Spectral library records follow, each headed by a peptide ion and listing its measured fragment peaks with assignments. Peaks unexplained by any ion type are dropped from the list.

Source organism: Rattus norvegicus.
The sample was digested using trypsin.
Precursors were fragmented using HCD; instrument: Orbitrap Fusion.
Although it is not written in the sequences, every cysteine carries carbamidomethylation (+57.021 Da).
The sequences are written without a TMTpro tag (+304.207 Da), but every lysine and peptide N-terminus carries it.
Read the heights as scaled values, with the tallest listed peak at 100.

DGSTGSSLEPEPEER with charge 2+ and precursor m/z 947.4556
175.1189,44 y(1)
199.1075,9 EP-CO internal
227.1025,20 EP internal
304.1615,57 y(2)
305.2143,20 cleaved tag
356.1449,15 EPE internal
420.2412,58 b(1)
513.2300,41 y(4)-NH3
530.2566,97 y(4)
564.2943,16 b(3)
665.3436,9 b(4)
722.3638,14 b(5)
739.3259,14 y(6)-NH3
756.3515,100 y(6)
885.3947,11 y(7)
896.4278,15 b(7)
938.4468,18 p-H2O^2
1009.5115,17 b(8)
1085.5088,11 y(9)
1138.5536,36 b(9)
1229.5587,11 y(11)
1364.6520,11 b(11)
1474.6632,60 y(14)
Certainty: near certain, 99%

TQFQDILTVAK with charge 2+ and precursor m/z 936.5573
201.1232,6 TV internal
305.2143,38 cleaved tag
378.2671,12 a(1)
391.1609,8 FQD internal
406.2618,47 b(1)
451.3196,83 y(1)
516.3096,8 b(2)-H2O
522.3566,71 y(2)
534.3202,41 b(2)
621.4248,27 y(3)
653.3941,14 a(3)
681.3885,27 b(3)
722.4727,44 y(4)
809.4471,22 b(4)
835.5562,30 y(5)
924.4738,100 b(5)
927.5517,9 p-H2O^2
948.6404,17 y(6)
1009.5616,9 a(6)
1037.5579,47 b(6)
1063.6669,12 y(7)
1150.6414,38 b(7)
1233.6782,22 b(8)-H2O
1251.6874,13 b(8)
1332.7471,18 b(9)-H2O
1350.7579,6 b(9)
1421.7953,8 b(10)
Certainty: near certain, 99%

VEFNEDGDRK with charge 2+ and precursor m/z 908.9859
305.2143,33 cleaved tag
376.2878,17 a(1)
404.2829,39 b(1)
451.3197,23 y(1)
533.3251,24 b(2)
590.3942,10 y(2)-NH3
607.4207,61 y(2)
762.4428,14 y(4)-NH3
779.4689,100 y(4)
794.4375,8 b(4)
894.4966,12 y(5)
899.9813,11 p-H2O^2
900.4744,24 p-NH3^2
923.4769,7 b(5)
1038.5055,20 b(6)
1210.5511,10 b(8)
1284.6478,17 y(8)
1413.6909,15 y(9)
Certainty: near certain, 99%

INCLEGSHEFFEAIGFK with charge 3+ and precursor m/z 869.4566
267.1086,11 HE internal
305.2143,15 cleaved tag
390.3035,8 a(1)
411.1622,9 EGSH internal
418.2983,20 b(1)
451.3198,44 y(1)
532.3411,10 b(2)
598.3881,21 y(2)
599.3036,31 b(8)-H2O^2
608.3088,43 b(8)^2
655.4095,87 y(3)
663.8247,7 b(9)-H2O^2
672.8301,100 b(9)^2
692.3718,22 b(3)
746.3646,43 b(10)^2
768.4934,29 y(4)
805.4559,16 b(4)
819.8987,18 b(11)^2
839.5306,22 y(5)
884.4202,26 b(12)^2
919.9382,10 b(13)^2
934.4981,21 b(5)
968.5734,12 y(6)
991.5198,17 b(6)
1050.5568,7 a(7)
1060.5410,14 b(7)-H2O
1078.5518,43 b(7)
1115.6410,10 y(7)
Certainty: near certain, 99%

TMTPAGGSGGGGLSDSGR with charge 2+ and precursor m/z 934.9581
158.0924,7 y(1)-NH3
175.1190,14 y(1)
302.1459,5 y(3)-NH3
305.2144,11 cleaved tag
319.1725,100 y(3)
378.2672,9 a(1)
406.2621,44 b(1)
509.3076,8 a(2)
519.2919,6 b(2)-H2O
537.3026,34 b(2)
610.3553,16 a(3)
620.3397,8 b(3)-H2O
638.3501,45 b(3)
806.4403,10 b(5)
862.4022,5 y(10)
925.9515,12 p-H2O^2
949.4344,5 y(11)
1063.4762,15 y(13)
1134.5128,5 y(14)
1213.5558,5 y(15)-H2O
1214.5432,6 y(15)-NH3
1231.5657,55 y(15)
1332.6144,11 y(16)
1463.6537,11 y(17)
Certainty: near certain, 99%

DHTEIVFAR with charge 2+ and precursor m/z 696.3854
158.0923,7 y(1)-NH3
175.1189,44 y(1)
305.2143,47 cleaved tag
376.1978,9 y(3)-NH3
385.1936,21 b(4)-H2O^2
393.2243,9 y(3)
394.1989,50 b(4)^2
420.2413,34 b(1)
450.7408,36 b(5)^2
492.2933,9 y(4)
500.2755,8 b(6)^2
557.3006,7 b(2)
605.3768,22 y(5)
787.3904,13 b(4)
835.4676,10 y(7)
900.4744,7 b(5)
972.5260,100 y(8)
999.5427,8 b(6)
Certainty: near certain, 99%